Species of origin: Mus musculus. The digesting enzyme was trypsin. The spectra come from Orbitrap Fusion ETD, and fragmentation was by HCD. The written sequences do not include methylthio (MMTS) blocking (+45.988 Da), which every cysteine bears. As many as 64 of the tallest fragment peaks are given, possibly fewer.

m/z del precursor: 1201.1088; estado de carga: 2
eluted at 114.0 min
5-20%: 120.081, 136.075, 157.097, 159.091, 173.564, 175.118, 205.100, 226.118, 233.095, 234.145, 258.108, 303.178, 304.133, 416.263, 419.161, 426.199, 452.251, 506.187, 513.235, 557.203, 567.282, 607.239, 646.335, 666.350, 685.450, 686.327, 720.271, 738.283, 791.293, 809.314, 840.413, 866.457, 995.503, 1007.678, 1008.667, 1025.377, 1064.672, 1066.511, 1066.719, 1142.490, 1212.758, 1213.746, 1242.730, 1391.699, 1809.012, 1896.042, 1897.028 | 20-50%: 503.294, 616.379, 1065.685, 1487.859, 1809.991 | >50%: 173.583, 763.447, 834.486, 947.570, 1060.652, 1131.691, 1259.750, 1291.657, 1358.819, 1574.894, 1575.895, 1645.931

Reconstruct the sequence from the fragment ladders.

The neutral mass of the precursor (m/z 1201.1088, 2+) is 2400.203 Da.

Here is the y series, read from the C-terminus and starting from water plus a proton (19.018):
y1 175.118: +156.100 = R
y2 303.178: +128.060 = Q
y3 416.263: +113.085 = L/I
y4 503.294: +87.031 = S
y5 616.379: +113.085 = L/I
y6 763.447: +147.068 = F
y7 834.486: +71.039 = A
y8 947.570: +113.084 = L/I
y9 1060.652: +113.082 = L/I
y10 1131.691: +71.039 = A
y11 1259.750: +128.059 = Q
y12 1358.819: +99.069 = V
y13 1487.859: +129.040 = E
y14 1574.894: +87.035 = S
y15 1645.931: +71.037 = A
y17 1896.042: +250.111 = maybe S + Y; order not shown
Intact peptide (MH+) less the final y ion: 505.17 = a gap (residues unknown)

b-ion ladder, read starting at the N-terminus, from a single proton (1.007):
b2 233.095: +232.088 = maybe M + T; order not shown
b3 304.133: +71.038 = A
b4 419.161: +115.028 = D
b5 506.187: +87.026 = S

The steps fix {232.088}ADS{250.111}ASEVQALLAFLSLQR, where a mass stands for residues that they leave open. I and L are not distinguished.

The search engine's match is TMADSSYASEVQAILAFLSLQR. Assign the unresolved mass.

232.088: TM, 232.088 by calculation
250.111: SY, 250.095 by calculation
The whole peptide comes to 2400.200 Da, against 2400.203 measured.

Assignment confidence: very strong, 99%
What each peak is: 1259.75 (y11) | 947.57 (y8) | 834.49 (y7) | 1575.90 (y14 13C) | 1574.89 (y14) | 1131.69 (y10) | 1358.82 (y12) | 763.45 (y6) | 1060.65 (y9) | 1645.93 (y15) | 616.38 (y5) | 503.29 (y4) | 1487.86 (y13) | 233.10 (b2) | 175.12 (y1) | 205.10 (a2) | 809.31 (b8-18) | 136.08 (Y immonium) | 303.18 (y2) | 419.16 (b4) | 120.08 (F immonium) | 738.28 (b7-18) | 416.26 (y3) | 506.19 (b5) | 1242.73 (y11-17) | 1896.04 (y17) | 304.13 (b3)
Probable co-eluting peptide: LGGDNTQLEAAEWLGLLGDEQVPQAESIVDAFSK/3 at m/z 1200.93, with 234.15 (y2) | 452.25 (y4) | 567.28 (y5) | 666.35 (y6) | 995.50 (y9) | 1291.66 (y12)